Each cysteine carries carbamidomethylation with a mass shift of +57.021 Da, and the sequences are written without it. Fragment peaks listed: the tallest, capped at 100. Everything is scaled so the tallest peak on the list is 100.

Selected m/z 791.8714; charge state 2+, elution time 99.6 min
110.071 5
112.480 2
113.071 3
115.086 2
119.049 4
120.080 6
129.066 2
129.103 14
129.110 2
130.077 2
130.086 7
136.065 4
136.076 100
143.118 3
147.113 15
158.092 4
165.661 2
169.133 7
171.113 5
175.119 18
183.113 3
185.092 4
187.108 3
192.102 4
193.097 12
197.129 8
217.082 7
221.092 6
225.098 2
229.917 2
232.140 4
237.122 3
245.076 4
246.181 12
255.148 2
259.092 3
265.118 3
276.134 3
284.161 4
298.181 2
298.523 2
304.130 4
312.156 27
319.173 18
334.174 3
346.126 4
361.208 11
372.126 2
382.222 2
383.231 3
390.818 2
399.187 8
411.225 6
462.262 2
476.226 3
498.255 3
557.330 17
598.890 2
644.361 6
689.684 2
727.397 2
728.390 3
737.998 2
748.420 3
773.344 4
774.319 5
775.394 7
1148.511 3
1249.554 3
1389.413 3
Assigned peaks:
136.076,imm Y
312.156,internal PVD
557.330,y5
147.113,y1
129.103,y1-H2O
193.097,internal GY-CO
246.181,y2
361.208,y3
399.187,internal SPVD
197.129,internal PV
130.086,y1-NH3
775.394,y7
169.133,internal PV-CO
217.082,internal TD
644.361,y6
221.092,internal GY
411.225,internal PVDV
171.113,b2
245.076,internal DE
284.161,internal SPV
346.126,internal TDE
185.092,internal SP
265.118,internal YT
1148.511,y10
1249.554,y11
334.174,b3
259.092,internal EE
143.118,a2
237.122,internal YT-CO
Ranked matches:
1. LGYTDEEMSPVDVK - 0.99
Formula: C68H107N15O26S; Theoretical neutral mass: 1581.7232 Da; Matched intensity: 67%; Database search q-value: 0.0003; Source protein: RIB72 protein (CHLRE_02g091700v5, Q8LKK4); Residues: 383-396; Protein's organism: Chlamydomonas reinhardtii; Residues the ladder does not order: L1-G2, D5-E7, P10-V11

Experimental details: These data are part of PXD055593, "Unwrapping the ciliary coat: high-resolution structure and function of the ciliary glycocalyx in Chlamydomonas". Sample species: Chlamydomonas reinhardtii. Sample details: strain: M32; genotype: wild type; material: isolated cilia. Proteins were subjected to digestion with trypsin. Precursors were fragmented using HCD; instrument: Q Exactive HF.